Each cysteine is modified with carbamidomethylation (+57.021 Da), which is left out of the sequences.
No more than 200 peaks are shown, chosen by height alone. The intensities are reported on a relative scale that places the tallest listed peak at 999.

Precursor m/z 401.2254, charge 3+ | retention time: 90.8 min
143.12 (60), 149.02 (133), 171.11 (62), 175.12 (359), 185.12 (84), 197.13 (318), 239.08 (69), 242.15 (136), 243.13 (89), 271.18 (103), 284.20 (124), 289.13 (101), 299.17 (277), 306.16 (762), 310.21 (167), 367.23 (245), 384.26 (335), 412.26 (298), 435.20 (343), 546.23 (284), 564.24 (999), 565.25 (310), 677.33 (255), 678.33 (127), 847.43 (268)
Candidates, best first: {"AGLLGLLEEMR": "99%"}
Modified residues: none | Molecular formula: C52H92N14O16S | Precursor mass error: +0.6 ppm | Backbone bonds with an ion: 8 of 10 | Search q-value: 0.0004 | Neutral mass: 1200.654 Da
Fragment matches: 175.12 y1, 306.16 y2, 435.20 y3, 564.24 y4, 677.33 y5, 847.43 y7, 242.15 b3, 412.26 b5, 289.13 y2-NH3, 546.23 y4-H2O, 384.26 a5, 143.12 int. GL-CO, 171.11 int. GL, 243.13 int. LE, 284.20 int. GLL, 565.25 y4 M+1, 678.33 y5 M+1

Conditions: The origin of the sample is Mus musculus. The proteins underwent trypsin digestion. Measurements were performed with Q Exactive as the instrument.